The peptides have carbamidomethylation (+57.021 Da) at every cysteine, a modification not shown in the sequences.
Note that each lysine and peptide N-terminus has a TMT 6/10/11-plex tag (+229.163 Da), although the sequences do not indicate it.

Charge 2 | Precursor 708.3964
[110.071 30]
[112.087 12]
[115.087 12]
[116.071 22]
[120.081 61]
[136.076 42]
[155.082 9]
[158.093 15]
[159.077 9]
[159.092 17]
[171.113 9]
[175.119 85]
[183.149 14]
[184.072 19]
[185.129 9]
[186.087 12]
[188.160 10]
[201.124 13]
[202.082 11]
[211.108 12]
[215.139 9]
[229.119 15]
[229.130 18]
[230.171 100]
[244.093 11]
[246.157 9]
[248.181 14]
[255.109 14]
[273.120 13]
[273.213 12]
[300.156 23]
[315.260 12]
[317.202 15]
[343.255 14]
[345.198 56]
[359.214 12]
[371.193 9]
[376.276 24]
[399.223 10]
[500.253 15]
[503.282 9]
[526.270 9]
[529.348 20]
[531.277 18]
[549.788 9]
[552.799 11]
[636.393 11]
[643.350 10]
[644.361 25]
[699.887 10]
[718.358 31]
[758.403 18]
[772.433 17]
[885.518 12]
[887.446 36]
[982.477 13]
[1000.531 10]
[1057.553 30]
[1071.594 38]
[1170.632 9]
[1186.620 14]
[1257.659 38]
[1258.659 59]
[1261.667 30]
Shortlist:
1) DWINELGLAR (prob. 99%)
Mods: only the fixed ones
Chemical formula: C61[13C]4H103N16[15N]O18
Calculated mass: 1414.7772 Da
Error: +0.8 ppm
Intensity explained: 46%
Cleavages seen: 9 of 9
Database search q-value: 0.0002
Precursor neutral mass: 1414.778 Da
Residues the ladder does not order: none
Peak assignments:
y1 +R	175.119
y2 +A	246.157
y5 +LGL	529.348
y7 +NE	772.433
y8 +I	885.518
y9 +W	1071.594
b1 +D	345.198
b2 +W	531.277
b3 +I	644.361
b4 +N	758.403
b5 +E	887.446
b6 +L	1000.531
b7 +G	1057.553
b8 +L	1170.632
y1-NH3	158.093
y2-NH3	229.130
a1	317.202
a2	503.282
p-NH3(2+)	699.887
int. ELG	300.156
imm(R-NH3)	112.087
imm(W)	159.092
tag ion	230.171

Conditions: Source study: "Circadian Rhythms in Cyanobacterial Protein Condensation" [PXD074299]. The sample was obtained from Synechococcus elongatus PCC 7942 = FACHB-805. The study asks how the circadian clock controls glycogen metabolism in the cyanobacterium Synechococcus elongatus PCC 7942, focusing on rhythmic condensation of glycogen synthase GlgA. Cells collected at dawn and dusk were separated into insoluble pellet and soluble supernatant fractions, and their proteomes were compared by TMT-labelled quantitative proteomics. Enzyme used for proteolysis: trypsin. Precursors were fragmented using HCD; instrument: Orbitrap Fusion Lumos.